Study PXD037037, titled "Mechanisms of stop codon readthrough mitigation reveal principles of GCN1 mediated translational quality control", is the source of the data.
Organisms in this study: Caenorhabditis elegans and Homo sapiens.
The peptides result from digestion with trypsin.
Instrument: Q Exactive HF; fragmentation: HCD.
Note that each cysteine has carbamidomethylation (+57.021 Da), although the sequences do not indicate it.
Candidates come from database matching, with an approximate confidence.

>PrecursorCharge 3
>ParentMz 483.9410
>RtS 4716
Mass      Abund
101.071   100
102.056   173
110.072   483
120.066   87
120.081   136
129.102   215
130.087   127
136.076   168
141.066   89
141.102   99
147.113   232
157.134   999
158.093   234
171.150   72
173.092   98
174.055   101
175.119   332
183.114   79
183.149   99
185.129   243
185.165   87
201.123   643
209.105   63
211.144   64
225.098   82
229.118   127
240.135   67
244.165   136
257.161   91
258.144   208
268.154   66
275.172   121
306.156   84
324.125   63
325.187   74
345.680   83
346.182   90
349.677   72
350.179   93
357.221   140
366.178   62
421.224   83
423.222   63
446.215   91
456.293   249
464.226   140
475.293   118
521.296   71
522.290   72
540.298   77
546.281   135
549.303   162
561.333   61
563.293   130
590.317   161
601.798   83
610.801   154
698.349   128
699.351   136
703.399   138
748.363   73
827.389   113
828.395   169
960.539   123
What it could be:
1. ALPAHSAVLDSLQK 0.99
Intensity explained: 42%
Bonds covered: 8 of 13
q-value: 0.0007
Organism: Caenorhabditis elegans
Measured neutral mass: 1448.801 Da
Stretches of unproven order: A1-L2, P3-A4, S6-V8, S11-L12
Fragment assignments: 101.071 = imm(Q), 110.072 = imm(H), 129.102 = y1-H2O, 130.087 = y1-NH3, 147.113 = y1, 157.134 = a2, 185.129 = b2, 257.161 = y2-H2O, 258.144 = y2-NH3, 275.172 = y2, 306.156 = PAH internal, 464.226 = PAHSA internal, 475.293 = y4, 540.298 = y10-H2O 2+, 549.303 = y10 2+, 563.293 = PAHSAV internal, 590.317 = y5, 703.399 = y6, 960.539 = y9